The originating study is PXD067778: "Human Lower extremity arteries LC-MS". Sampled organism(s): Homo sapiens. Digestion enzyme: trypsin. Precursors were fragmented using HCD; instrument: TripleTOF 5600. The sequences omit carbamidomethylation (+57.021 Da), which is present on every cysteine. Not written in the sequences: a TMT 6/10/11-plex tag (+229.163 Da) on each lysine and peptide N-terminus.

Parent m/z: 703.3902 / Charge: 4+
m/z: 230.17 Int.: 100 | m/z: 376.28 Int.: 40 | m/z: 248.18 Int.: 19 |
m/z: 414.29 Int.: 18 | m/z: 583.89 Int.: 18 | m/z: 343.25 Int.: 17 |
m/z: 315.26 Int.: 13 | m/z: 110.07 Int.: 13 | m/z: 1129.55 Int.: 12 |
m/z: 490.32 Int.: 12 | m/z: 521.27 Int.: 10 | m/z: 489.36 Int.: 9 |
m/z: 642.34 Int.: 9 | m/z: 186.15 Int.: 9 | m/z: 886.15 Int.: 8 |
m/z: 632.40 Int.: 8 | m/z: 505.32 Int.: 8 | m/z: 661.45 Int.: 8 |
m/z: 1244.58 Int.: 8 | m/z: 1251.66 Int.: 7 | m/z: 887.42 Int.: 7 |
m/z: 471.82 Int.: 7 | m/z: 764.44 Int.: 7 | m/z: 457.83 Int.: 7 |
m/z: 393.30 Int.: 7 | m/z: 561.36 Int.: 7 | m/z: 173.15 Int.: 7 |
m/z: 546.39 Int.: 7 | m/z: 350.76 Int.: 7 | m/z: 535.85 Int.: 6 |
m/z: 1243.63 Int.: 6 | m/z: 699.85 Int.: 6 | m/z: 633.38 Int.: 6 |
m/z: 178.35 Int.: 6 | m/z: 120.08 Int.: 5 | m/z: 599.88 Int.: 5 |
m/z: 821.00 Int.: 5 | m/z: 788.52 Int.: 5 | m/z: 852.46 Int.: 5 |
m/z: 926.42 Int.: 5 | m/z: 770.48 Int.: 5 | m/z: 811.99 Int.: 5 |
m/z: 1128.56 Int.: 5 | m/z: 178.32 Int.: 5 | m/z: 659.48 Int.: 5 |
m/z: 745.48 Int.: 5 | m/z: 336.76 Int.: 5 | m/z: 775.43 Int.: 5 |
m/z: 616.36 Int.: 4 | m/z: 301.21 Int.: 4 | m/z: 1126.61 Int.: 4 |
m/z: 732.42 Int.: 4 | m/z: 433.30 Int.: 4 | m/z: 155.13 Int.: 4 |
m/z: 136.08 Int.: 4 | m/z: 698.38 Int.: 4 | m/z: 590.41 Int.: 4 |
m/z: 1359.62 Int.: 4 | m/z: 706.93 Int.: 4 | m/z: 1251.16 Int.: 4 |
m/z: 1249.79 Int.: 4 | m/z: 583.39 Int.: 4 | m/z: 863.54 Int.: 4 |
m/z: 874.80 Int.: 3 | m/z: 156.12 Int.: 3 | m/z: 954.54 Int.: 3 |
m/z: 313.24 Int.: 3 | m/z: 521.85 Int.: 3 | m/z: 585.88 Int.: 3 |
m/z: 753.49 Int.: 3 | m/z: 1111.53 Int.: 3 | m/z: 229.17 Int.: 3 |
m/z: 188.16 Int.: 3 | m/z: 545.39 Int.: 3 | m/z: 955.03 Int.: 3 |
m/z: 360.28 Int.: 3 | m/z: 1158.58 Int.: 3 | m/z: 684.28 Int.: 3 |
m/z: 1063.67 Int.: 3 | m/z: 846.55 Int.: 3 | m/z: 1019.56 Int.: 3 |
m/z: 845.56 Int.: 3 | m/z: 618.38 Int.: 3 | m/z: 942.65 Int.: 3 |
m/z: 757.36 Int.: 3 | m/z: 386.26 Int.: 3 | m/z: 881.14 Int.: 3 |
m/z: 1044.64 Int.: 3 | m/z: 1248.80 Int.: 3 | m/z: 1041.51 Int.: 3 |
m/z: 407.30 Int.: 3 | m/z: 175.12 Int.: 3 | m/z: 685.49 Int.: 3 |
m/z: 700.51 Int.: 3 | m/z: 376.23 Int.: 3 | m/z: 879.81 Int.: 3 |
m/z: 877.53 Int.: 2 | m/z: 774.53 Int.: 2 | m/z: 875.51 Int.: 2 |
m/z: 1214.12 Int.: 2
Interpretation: IKLEQQVDDLEGSLEQEK with a sodium ion in place of a proton (+21.982 Da) (unlocalised), probability 90%
Fragment assignments: {"cleaved tag": 230.17, "a1+": 315.26, "b1+": 343.25, "b2++": 350.76, "y1+": 376.28, "b3++": 407.30, "b4++": 471.82, "y2+": 505.32, "b5++": 535.85, "b6++": 599.88, "y3-NH3+": 616.36, "y3+": 633.38, "y9++": 642.34, "y10++": 699.85, "b2+": 700.51, "b8++": 706.93, "y11++": 757.36, "b9++": 764.44, "b10-H2O++": 811.99, "b10++": 821.00, "y5+": 875.51, "b4+": 942.65, "y7+": 1019.56}